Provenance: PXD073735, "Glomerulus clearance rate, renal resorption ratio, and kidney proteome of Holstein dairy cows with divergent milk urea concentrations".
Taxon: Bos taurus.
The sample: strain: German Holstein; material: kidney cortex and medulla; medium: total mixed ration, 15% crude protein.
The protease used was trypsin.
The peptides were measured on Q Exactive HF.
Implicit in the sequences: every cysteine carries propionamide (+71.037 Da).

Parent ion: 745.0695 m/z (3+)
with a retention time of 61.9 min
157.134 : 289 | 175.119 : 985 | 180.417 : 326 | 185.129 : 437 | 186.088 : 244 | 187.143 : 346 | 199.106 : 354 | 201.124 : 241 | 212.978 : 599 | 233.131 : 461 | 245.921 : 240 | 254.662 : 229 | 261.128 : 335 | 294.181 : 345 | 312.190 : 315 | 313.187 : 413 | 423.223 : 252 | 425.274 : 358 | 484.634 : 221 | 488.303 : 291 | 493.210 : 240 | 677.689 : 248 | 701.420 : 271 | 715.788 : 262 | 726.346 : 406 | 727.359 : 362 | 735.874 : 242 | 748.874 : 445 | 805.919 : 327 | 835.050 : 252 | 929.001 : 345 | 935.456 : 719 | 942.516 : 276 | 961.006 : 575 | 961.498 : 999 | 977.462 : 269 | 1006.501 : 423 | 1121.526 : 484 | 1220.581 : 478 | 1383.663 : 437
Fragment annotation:
175.119	y(1)
935.456	y(8)
1006.501	y(9)
1121.526	y(10)
1220.581	y(11)
1383.663	y(12)
748.874	y(13)²⁺
961.006	y(17)²⁺
185.129	b(2)
313.187	b(3)
157.134	a(2)
294.181	internal-PTL-H2O
312.190	internal-PTL
425.274	internal-PTLL
701.420	internal-PTLLLY
Candidate: IAQPTLLLYVDAGPETM[Oxidation]TKR - 90%
PTMs: oxidation on M17
Elemental formula: C99H165N25O31S
Theoretical neutral mass: 2232.1824 Da
Precursor mass error: +1.9 ppm
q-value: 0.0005